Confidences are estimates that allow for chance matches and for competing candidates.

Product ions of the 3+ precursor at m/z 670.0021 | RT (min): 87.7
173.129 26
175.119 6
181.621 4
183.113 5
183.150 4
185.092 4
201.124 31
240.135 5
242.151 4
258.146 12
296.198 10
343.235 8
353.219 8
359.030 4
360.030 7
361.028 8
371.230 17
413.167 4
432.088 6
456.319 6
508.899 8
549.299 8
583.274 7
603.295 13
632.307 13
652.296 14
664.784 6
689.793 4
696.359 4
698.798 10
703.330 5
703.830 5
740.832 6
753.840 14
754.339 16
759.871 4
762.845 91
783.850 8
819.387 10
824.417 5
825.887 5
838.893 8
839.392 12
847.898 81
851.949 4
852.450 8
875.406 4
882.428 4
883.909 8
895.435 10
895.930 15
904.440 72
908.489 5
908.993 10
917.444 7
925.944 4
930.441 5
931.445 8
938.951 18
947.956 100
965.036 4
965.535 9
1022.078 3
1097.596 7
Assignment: ISLGLPVGAVINC[Carbamidomethyl]ADNTGAK with a calcium ion in place of two protons (+37.947 Da); the site is not settled (low)
Measured neutral mass: 2006.984 Da
Assignments:
- y13(2+), 664.784
- y15(2+), 762.845
- y16(2+), 819.387
- y17(2+), 847.898
- y18(2+), 904.440
- y18(3+), 603.295
- y19(2+), 947.956
- y19(3+), 632.307
- b2, 201.124
- b4, 371.230
- y3-NH3, 258.146
- y15-H2O(2+), 753.840
- y15-NH3(2+), 754.339
- y17-H2O(2+), 838.893
- y17-NH3(2+), 839.392
- y18-H2O(2+), 895.435
- y18-NH3(2+), 895.930
- y19-H2O(2+), 938.951
- b2-H2O, 183.113
- b3-H2O, 296.198
- b4-H2O, 353.219
- a2, 173.129
- a4, 343.235

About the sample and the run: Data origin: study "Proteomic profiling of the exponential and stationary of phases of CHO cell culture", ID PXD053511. Organism(s): Cricetulus griseus. Experimental condition: strain: CHO-K1GS (non-antibody producing); material: cell pellet; medium: CD FortiCHO with 4 mM L-glutamine; treatment: cycloheximide before harvest; dose: 100 µg/ml for 5 min; time: 96 h (exponential phase). The peptides result from digestion with trypsin. The fragmentation method was HCD, and the measurements were made on Orbitrap Eclipse.